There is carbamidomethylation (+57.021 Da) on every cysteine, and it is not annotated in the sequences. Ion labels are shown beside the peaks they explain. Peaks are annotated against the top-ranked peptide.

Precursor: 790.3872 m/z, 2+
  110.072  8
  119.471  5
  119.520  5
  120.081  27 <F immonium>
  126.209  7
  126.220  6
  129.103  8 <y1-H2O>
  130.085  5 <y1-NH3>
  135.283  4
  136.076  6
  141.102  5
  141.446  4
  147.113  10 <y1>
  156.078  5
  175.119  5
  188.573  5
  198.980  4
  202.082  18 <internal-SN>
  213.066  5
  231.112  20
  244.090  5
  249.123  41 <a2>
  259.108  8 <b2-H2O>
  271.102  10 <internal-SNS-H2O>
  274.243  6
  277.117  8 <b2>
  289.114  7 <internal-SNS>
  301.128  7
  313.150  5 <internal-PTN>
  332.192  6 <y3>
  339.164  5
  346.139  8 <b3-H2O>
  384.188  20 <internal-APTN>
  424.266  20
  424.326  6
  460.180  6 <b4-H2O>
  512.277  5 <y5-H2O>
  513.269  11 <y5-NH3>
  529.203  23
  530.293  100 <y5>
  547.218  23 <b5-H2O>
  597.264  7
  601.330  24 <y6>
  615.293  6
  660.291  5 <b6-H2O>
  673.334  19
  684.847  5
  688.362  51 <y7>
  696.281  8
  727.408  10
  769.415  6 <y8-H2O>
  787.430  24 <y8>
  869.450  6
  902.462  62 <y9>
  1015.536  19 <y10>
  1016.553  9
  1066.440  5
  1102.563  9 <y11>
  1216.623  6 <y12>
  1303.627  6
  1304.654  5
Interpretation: EFSNSIDVSAPTNAK
Est. probability: 99%
Mods: none
Theoretical neutral mass: 1578.7526 Da
Error: +4.6 ppm
Matched intensity: 68%
Backbone bonds with an ion: 11 of 14
From protein: CD109 antigen (Tep2, Q9NFV7)
Protein's organism: Drosophila melanogaster
Precursor neutral mass: 1578.760 Da

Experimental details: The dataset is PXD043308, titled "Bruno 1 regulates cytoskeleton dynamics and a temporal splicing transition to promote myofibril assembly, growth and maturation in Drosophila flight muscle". organism=Drosophila melanogaster. enzyme=trypsin. Mass spectrometer Q Exactive HF, fragmentation HCD.